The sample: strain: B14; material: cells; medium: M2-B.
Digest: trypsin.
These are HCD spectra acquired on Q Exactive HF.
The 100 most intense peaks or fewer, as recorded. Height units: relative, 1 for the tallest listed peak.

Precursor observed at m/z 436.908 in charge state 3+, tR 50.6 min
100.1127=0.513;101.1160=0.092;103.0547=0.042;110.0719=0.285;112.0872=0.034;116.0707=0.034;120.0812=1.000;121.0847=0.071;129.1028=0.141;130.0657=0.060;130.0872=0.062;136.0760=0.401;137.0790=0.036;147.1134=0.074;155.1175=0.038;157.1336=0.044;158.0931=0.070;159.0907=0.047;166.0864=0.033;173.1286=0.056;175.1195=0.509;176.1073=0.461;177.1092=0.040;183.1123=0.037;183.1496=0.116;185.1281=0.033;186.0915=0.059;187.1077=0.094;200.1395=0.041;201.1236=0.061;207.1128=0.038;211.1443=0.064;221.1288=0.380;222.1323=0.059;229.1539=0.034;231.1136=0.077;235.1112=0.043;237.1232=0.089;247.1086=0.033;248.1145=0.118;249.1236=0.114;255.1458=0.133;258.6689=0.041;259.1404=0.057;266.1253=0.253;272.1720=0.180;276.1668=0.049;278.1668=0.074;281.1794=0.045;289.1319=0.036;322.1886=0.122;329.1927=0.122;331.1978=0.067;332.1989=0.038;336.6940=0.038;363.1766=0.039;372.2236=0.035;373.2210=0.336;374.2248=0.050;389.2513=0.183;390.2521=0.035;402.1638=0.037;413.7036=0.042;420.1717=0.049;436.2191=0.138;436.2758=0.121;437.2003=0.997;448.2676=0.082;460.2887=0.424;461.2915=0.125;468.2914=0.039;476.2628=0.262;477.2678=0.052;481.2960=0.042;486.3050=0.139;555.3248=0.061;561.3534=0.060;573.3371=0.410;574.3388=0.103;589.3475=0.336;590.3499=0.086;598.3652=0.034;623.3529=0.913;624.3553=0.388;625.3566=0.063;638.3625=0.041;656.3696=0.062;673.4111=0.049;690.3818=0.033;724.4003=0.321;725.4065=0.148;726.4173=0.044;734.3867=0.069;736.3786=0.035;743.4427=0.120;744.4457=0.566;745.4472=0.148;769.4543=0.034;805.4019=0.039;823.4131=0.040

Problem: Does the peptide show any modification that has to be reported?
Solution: Reportable modification: yes; oxidation on M7.

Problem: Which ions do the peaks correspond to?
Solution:
  175.1195 y1 +R
  272.1720 y2 +P
  373.2210 y3 +T
  486.3050 y4 +L
  573.3371 y5 +S
  266.1253 b3 +GAH
  363.1766 b4 +P
  476.2628 b5 +I
  589.3475 b6 +L
  736.3786 b7 +M[+15.9949]
  823.4131 b8 +S
  158.0931 y1-NH3
  255.1458 y2-NH3
  468.2914 y4-H2O
  555.3248 y5-H2O
  278.1668 y5-H2O^2
  656.3696 y6-CH4SO
  769.4543 y7-CH4SO
  248.1145 b3-H2O
  805.4019 b8-H2O
  448.2676 a5
  561.3534 a6
  461.2915 internal-HPIL
  110.0719 immonium H
  112.0872 immonium R-NH3
  374.2248 y3 iso1
  477.2678 b5 iso1
  574.3388 y5 iso1
  590.3499 b6 iso1

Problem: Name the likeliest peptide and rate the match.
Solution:
1. GAHPILM[+15.9949]SLTPR (confidence 0.99)
Looks chimeric with: FTYALTR [z=2] - b2 249.1236, y2 276.1668, y3 389.2513, y4 460.2887, y5 623.3529, y6 724.4003